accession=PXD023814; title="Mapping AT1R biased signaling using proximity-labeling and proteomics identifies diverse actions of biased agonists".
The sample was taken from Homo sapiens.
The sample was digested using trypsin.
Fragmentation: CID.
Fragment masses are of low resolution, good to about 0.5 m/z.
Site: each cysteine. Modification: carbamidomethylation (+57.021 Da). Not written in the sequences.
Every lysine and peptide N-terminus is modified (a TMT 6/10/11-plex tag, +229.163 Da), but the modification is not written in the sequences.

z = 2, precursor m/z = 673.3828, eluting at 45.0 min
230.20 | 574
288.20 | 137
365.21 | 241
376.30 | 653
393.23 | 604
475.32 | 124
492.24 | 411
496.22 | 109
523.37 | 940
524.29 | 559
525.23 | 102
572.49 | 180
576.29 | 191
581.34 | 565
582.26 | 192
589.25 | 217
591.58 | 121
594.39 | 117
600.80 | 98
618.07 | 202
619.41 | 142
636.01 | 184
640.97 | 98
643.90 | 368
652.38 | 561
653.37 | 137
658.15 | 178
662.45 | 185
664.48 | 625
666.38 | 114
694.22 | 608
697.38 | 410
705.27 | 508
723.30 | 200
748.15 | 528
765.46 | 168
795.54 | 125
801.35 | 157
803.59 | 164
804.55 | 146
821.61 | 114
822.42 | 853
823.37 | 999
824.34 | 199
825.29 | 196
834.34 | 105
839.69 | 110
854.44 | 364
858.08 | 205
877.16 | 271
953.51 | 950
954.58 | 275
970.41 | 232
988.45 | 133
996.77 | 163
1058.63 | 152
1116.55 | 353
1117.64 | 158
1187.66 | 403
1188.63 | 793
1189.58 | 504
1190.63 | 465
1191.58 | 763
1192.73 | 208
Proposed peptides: {"YMGLEFK": 0.99}
Modifications: only the fixed ones | Theoretical neutral mass: 1344.7517 Da | Precursor error: -0.5 ppm | Intensity explained: 40% | Bond coverage: 6 of 6 | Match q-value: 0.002 | Species: Homo sapiens | Peptide ends: one end was not made by the enzyme
Matched peaks: 365.21 [a(1)], 376.30 [y(1)], 393.23 [b(1)], 496.22 [a(2)], 523.37 [y(2)], 581.34 [b(3)], 582.26 [b(3) isotope], 652.38 [y(3)], 653.37 [y(3) isotope], 664.48 [precursor-H2O++], 666.38 [a(4)], 765.46 [y(4)], 822.42 [y(5)], 823.37 [b(5)], 824.34 [b(5) isotope], 953.51 [y(6)], 954.58 [y(6) isotope], 970.41 [b(6)]